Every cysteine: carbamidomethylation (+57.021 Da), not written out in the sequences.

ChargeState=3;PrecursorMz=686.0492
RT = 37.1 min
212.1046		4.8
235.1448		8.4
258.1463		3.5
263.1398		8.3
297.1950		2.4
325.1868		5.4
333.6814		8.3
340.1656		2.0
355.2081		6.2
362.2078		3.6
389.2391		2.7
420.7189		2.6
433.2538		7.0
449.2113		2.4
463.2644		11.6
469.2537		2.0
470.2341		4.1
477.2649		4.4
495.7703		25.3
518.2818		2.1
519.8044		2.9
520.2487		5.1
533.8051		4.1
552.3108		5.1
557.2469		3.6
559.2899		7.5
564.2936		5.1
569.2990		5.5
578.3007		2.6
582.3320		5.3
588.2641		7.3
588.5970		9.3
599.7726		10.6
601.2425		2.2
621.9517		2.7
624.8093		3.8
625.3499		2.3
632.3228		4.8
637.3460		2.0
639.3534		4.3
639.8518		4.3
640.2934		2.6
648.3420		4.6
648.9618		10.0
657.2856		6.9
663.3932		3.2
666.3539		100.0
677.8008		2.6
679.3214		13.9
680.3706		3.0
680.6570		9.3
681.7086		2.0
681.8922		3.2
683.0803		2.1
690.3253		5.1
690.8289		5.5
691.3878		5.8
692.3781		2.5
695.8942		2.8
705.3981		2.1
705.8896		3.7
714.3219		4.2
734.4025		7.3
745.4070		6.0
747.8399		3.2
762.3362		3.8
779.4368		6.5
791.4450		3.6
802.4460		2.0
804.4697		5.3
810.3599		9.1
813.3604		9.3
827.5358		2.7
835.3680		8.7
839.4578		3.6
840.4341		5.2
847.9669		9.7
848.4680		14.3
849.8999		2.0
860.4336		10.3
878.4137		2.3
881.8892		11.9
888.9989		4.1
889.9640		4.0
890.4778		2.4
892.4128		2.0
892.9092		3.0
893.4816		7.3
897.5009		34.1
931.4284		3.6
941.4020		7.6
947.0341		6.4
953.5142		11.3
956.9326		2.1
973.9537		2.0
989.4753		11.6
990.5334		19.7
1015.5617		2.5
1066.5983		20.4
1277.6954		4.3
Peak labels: 235.14: a2, 263.14: b2, 325.19: internal LPN, 333.68: y6^2, 355.21: y3, 362.21: b3, 420.72: b8^2, 449.21: internal PVDH, 470.23: y4, 477.26: b9^2, 495.77: y9^2, 520.25: internal PVDHA, 533.81: b10^2, 552.31: y10^2, 569.30: y5, 582.33: b11^2, 639.35: b12^2, 639.85: b12^2 iso1, 648.34: y6-H2O, 666.35: y6, 680.37: precursor-NH3^3, 695.89: b13^2, 705.89: y13^2, 734.40: y14^2, 779.44: y7, 839.46: y16-NH3^2, 840.43: b8, 847.97: y16^2, 848.47: y16^2 iso1, 889.00: y17-NH3^2, 893.48: y8, 897.50: y17^2, 947.03: y18^2, 953.51: b9, 990.53: y9, 1066.60: b10, 1277.70: b12
ID: YVVNLGHGILPNIPVDHAK - 0.99
Modifications: none
Theoretical neutral mass: 2055.1265 Da
Explained intensity: 55%
Backbone bonds with an ion: 14 of 18
Neutral mass: 2055.126 Da
Order not shown by the fragments: N4-L5, H7-G8, H17-K19

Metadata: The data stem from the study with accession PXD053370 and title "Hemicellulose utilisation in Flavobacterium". The material is from Flavobacterium sp. F52. Sample conditions: material: whole cells; medium: minimal A medium with glucose. The peptides result from digestion with trypsin. MS instrument: Orbitrap Fusion.